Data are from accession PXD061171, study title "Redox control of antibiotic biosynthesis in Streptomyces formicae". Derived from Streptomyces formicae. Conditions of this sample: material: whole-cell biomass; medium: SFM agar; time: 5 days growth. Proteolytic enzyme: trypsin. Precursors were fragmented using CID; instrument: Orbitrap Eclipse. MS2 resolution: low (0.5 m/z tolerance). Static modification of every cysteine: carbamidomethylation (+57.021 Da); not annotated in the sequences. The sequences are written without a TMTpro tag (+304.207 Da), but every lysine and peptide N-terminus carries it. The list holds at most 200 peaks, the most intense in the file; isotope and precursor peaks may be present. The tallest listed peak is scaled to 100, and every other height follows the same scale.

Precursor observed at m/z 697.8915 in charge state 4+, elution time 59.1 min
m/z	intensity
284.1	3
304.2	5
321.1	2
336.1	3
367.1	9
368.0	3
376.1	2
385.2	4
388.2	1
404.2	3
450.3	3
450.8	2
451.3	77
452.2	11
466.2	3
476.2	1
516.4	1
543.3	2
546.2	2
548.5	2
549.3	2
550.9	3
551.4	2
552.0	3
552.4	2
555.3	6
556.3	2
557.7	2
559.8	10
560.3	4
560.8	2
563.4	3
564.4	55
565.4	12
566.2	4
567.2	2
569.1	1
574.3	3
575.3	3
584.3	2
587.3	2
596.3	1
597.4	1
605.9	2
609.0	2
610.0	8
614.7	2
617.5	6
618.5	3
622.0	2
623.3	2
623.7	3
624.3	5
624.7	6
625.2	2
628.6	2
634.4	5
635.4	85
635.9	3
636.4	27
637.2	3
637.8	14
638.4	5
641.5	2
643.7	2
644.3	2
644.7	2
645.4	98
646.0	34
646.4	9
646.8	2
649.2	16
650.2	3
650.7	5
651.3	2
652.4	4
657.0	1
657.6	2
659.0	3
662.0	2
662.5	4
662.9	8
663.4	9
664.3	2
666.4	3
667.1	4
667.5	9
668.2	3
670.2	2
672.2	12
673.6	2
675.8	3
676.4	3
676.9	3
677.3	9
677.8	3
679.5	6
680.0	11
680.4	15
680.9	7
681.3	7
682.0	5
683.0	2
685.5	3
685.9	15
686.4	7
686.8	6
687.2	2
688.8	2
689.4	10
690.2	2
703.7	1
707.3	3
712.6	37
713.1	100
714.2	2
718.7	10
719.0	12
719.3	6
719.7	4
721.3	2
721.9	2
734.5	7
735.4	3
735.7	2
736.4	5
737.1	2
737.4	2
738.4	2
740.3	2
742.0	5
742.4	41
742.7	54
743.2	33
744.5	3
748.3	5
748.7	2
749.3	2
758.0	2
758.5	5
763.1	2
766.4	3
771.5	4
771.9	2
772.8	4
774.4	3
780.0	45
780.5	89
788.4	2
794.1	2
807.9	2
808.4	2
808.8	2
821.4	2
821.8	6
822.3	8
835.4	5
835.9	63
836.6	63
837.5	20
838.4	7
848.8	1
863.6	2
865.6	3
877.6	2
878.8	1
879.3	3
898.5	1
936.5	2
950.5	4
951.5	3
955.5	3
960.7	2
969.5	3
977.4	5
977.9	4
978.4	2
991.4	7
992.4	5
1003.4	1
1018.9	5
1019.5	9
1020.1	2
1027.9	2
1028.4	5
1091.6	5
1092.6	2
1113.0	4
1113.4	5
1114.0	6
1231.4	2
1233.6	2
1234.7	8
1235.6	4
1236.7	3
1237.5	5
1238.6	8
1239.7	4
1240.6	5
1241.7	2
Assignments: 451.3 y1 +K; 564.4 y2 +I; 635.4 y3 +A; 559.8 y8^2; 645.4 b10^2; 835.9 b14^2; 685.9 b11-H2O^2; 1019.5 b18-NH3^2 or b18-H2O^2; 452.2 y1 M+1; 565.4 y2 M+1
Sequence: QRETAGAEAAVPGQPGETVAIK (99%)
Modified residues: only the fixed ones
Monoisotopic mass: 2787.5376 Da
Error: -0.3 ppm
Bonds covered: 5 of 21
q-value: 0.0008